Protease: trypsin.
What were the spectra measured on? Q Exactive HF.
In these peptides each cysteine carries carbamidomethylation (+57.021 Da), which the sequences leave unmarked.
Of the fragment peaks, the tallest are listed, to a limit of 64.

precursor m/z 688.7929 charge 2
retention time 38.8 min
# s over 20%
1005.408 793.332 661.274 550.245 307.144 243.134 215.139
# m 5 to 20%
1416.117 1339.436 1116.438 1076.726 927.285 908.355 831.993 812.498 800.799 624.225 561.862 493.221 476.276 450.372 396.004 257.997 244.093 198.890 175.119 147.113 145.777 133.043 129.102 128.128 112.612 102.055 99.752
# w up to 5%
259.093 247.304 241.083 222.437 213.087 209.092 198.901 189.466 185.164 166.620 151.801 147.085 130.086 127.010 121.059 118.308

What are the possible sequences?
1) LEEPDDQGWCK [99%]

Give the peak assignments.
immonium E = 102.055; y1-H2O = 129.102; y1-NH3 = 130.086; immonium C(cam) = 133.043; y1 = 147.113; internal-PD = 213.087; a2 = 215.139; internal-EE-H2O = 241.083; b2 = 243.134; internal-DQ = 244.093; internal-EE = 259.093; y2 = 307.144; y3 = 493.221; y4 = 550.245; y5-NH3 = 661.274; y6 = 793.332; y7 = 908.355; y8 = 1005.408; y9-H2O = 1116.438

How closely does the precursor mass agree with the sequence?
The calculated m/z is 688.7930, so the error is -0.1 ppm.

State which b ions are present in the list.
b2.